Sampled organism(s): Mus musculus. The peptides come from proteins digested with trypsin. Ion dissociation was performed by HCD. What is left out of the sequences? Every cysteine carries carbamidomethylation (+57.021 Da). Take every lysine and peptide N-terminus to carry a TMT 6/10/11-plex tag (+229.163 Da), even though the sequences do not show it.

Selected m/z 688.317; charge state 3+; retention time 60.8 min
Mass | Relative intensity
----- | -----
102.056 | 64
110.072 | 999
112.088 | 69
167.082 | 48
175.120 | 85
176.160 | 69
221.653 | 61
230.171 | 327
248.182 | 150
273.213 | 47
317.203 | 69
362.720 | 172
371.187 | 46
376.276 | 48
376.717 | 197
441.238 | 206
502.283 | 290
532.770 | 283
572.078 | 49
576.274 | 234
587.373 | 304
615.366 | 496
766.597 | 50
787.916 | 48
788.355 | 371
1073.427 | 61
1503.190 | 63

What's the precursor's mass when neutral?
The calculation (m/z − 1.00728) × 3 returns 2061.929 Da.

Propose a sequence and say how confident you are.
SQGLHENS[Phospho]IPDNETGR
ID confidence: 99%

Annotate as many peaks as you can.
| m/z | ion |
|---|---|
| 110.072 | imm H |
| 615.366 | b4 |
| 788.355 | y7 |
| 230.171 | cleaved tag |
| 587.373 | a4 |
| 502.283 | b3 |
| 532.770 | b8-H3PO4^2+ |
| 576.274 | y5 |
| 441.238 | b6^2+ |
| 376.717 | b5^2+ |
| 175.120 | y1 |
| 112.088 | imm R-NH3 |
| 317.203 | b1 |
| 102.056 | imm E |

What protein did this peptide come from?
Vasculin (Gpbp1, Q6NXH3), residues 107 to 122; the same sequence is also encoded elsewhere (other genes: 1).

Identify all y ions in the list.
y1, y5 and y7.

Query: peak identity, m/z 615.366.
That's b4 at m/z 615.366, in other words the first 4 residues (SQGL), charge 1+.

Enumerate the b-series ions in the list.
b1, b3, b4, b5 and b6.